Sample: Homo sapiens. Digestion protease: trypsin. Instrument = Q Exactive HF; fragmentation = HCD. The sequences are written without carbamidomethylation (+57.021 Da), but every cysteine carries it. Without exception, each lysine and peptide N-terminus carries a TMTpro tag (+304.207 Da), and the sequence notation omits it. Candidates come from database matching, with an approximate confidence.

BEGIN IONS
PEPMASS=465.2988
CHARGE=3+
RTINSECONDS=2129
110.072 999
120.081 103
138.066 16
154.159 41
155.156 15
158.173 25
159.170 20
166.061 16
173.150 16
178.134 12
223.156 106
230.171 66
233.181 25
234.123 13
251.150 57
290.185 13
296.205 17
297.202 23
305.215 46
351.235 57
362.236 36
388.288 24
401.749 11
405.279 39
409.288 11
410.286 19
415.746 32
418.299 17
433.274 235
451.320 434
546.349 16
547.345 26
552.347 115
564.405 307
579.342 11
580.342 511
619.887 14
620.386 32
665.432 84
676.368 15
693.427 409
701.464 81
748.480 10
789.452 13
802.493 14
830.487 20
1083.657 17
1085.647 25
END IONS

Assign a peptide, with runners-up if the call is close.
GAFLHIK [99%]

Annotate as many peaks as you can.
110.072 imm(H), 120.081 imm(F), 223.156 internal LH-CO, 251.150 internal LH, 305.215 tag ion, 351.235 y3²⁺, 362.236 b1, 405.279 a2, 415.746 b5²⁺, 433.274 b2, 451.320 y1, 552.347 a3, 564.405 y2, 580.342 b3, 665.432 a4, 693.427 b4, 701.464 y3, 802.493 a5, 830.487 b5

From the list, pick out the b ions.
b1, b2, b3, b4 and b5.

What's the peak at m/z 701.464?
At m/z 701.464 the ion is y3, which denotes the last 3 residues (HIK), charge 1+.

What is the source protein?
Programmed cell death 6-interacting protein (PDCD6IP, Q8WUM4), residues 158 to 164.